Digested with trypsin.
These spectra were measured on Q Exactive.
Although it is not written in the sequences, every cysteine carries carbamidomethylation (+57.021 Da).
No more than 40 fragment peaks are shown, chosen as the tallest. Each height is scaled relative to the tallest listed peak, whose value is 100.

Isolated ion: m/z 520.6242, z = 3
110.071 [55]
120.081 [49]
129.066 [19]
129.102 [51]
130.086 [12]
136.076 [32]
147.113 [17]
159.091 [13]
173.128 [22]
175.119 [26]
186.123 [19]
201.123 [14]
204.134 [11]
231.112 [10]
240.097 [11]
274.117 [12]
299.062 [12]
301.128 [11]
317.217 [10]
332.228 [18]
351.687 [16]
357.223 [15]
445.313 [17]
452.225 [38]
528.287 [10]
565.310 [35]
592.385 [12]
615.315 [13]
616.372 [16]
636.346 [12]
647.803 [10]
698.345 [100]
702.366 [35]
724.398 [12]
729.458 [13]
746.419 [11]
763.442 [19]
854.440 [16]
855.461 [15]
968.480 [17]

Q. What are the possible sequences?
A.
#1 SLRPEDVGNFIGKK [confident, 99%]

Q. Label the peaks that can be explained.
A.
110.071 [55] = unknown
120.081 [49] = Imm-F
129.066 [19] = unknown
129.102 [51] = y1-H2O
130.086 [12] = y1-NH3
136.076 [32] = unknown
147.113 [17] = y1
159.091 [13] = unknown
173.128 [22] = a2
175.119 [26] = unknown
186.123 [19] = int GK
201.123 [14] = b2
204.134 [11] = unknown
231.112 [10] = unknown
240.097 [11] = unknown
274.117 [12] = unknown
299.062 [12] = unknown
301.128 [11] = unknown
317.217 [10] = unknown
332.228 [18] = y3
351.687 [16] = unknown
357.223 [15] = b3
445.313 [17] = y4
452.225 [38] = unknown
528.287 [10] = unknown
565.310 [35] = b5-H2O
592.385 [12] = y5
615.315 [13] = unknown
616.372 [16] = unknown
636.346 [12] = unknown
647.803 [10] = unknown
698.345 [100] = b6
702.366 [35] = unknown
724.398 [12] = unknown
729.458 [13] = unknown
746.419 [11] = y7-NH3
763.442 [19] = y7
854.440 [16] = b8
855.461 [15] = unknown
968.480 [17] = b9

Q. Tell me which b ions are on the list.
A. b2, b3, b6, b8 and b9.